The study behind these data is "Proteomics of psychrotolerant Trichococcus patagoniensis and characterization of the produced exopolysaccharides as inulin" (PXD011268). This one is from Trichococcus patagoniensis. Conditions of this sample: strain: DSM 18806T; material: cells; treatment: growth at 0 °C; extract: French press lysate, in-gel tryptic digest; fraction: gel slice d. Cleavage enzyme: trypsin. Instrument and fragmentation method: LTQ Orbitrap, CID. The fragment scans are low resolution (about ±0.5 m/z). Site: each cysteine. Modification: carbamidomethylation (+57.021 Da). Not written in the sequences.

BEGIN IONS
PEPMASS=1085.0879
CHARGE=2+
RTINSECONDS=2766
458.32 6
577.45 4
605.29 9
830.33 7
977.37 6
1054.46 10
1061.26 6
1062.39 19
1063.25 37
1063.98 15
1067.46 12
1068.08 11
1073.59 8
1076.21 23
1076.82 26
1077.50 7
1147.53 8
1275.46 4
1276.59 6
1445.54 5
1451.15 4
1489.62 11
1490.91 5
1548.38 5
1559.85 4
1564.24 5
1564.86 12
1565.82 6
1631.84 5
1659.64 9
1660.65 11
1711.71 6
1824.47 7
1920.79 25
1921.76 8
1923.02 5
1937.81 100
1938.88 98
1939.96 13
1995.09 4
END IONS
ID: RSTIFPQFIGQTIAVYDGR (confidence 0.99)
Modifications: none; Error: +10.8 ppm; Bond coverage: 9 of 18; Organism: Trichococcus patagoniensis; Precursor neutral mass: 2168.161 Da
Ion assignments: b17 = 1937.81, b17 isotope = 1938.88, parent-NH3++ = 1076.82, b17-NH3 = 1920.79, parent-H2O++ = 1076.21, y10-NH3 or a9 = 1062.39, y14 = 1564.86, b13 = 1489.62, b15 isotope = 1660.65, b5 = 605.29, b15 = 1659.64, b9-NH3 = 1073.59, b17-NH3 isotope = 1921.76, b10 = 1147.53, b7 = 830.33, y10-H2O = 1061.26, b8 = 977.37, y15 = 1711.71, y14 isotope = 1565.82, b4 = 458.32, a15 = 1631.84, a5 = 577.45, b11 = 1275.46